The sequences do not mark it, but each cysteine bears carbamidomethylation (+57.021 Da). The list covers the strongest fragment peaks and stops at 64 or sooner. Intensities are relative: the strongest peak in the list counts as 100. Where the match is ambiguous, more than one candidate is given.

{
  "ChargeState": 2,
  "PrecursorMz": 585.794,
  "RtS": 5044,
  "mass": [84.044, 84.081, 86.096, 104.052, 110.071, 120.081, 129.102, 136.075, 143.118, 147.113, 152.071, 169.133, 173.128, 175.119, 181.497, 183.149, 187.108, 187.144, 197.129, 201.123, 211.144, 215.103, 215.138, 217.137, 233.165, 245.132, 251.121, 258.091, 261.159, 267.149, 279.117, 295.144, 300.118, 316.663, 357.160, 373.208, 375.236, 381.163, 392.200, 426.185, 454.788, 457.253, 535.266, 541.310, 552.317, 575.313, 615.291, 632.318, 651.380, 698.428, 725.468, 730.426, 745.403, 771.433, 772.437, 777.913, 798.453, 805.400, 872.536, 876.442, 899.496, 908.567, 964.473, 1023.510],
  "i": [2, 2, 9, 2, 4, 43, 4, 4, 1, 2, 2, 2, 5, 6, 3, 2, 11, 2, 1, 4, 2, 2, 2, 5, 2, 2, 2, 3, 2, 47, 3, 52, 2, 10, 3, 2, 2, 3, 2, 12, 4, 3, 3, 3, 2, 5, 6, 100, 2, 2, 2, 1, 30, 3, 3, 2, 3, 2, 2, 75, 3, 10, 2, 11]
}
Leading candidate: FFMLPCVTR
How sure: 99%
Alternative assignments: none close
Monoisotopic mass: 1169.5726 Da
Intensity explained: 81%
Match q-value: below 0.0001
Source protein: Cysteine repeat modular protein B (TGRH88_015880, A0A7J6KC99)
Location: 4991-4999
Stretches of unproven order: V7-T8
Peak identities:
ion	m/z
immonium L/I	86.096
immonium M	104.052
immonium F	120.081
internal VT-CO	173.128
y_1	175.119
internal LP-CO	183.149
internal VT	201.123
internal LP	211.144
internal ML-CO	217.137
internal ML	245.132
internal FM-CO	251.121
internal PC	258.091
a_2	267.149
internal FM	279.117
b_2	295.144
y_5++	316.663
internal PCV	357.160
y_6++	373.208
y_3	375.236
internal FML	392.200
b_3	426.185
y_4	535.266
y_5-NH3	615.291
y_5	632.318
y_6	745.403
y_7	876.442
y_8	1023.510

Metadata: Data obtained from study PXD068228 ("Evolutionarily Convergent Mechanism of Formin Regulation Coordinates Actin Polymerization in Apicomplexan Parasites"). The sample material stems from Toxoplasma gondii ME49. Recorded for this sample: strain: ME49; extract: in-gel tryptic digest. Protease used: trypsin. Tandem mass spectra were obtained on Orbitrap Eclipse.